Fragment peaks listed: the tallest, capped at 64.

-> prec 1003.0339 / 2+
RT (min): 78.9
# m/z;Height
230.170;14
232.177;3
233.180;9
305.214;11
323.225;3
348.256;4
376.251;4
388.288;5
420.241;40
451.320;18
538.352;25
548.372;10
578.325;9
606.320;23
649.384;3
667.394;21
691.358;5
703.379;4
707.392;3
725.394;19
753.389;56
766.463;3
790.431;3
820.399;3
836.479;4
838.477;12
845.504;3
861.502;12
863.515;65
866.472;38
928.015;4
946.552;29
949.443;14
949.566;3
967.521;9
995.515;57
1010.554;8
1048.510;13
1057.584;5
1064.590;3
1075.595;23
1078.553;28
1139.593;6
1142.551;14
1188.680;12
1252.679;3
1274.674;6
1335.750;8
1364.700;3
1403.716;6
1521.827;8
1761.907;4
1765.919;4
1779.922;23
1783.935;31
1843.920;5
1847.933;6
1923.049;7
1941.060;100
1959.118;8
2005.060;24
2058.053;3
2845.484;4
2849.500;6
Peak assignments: cleaved tag 305.214; b1 420.241; y1 451.320; y2 538.352; a2 578.325; b2 606.320; y3-H2O 649.384; y3 667.394; a3 725.394; b3 753.389; y4 766.463; a4 838.477; y5-H2O 845.504; y5 863.515; b4 866.472; y6-CH4SO 946.552; a5 967.521; b5 995.515; y6 1010.554; y7-CH4SO 1075.595; b6-CH4SO 1078.553; y7 1139.593; b6 1142.551; y8-CH4SO 1188.680; y8 1252.679; b8-CH4SO 1274.674; y9-CH4SO 1335.750; b9-CH4SO 1403.716; y10-CH4SO 1521.827; prec 2005.060
Sequence: (+304.21)-DWFIEM(+15.99)PVESK(+304.21) (confident)
Molecular formula: C80[13C]14H143N15[15N]4O26S
Share of listed intensity explained: 64%
Bonds covered: 10 of 10
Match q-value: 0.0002
Protein: Microtubule-associated protein 2 (Map2, P15146)
Location: 264-274
Organism: Rattus norvegicus
Order not shown by the fragments: none

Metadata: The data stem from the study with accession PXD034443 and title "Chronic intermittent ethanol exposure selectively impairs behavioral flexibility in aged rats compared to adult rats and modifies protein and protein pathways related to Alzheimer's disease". In terms of species, the sample is from Rattus norvegicus. Recorded for this sample: material: hippocampus; time: aged (70 weeks old at start); tmt mix: ethanol gavage and water gavage rats; fraction: 24. Proteins were cut into peptides with trypsin. Instrument of acquisition: Q Exactive HF.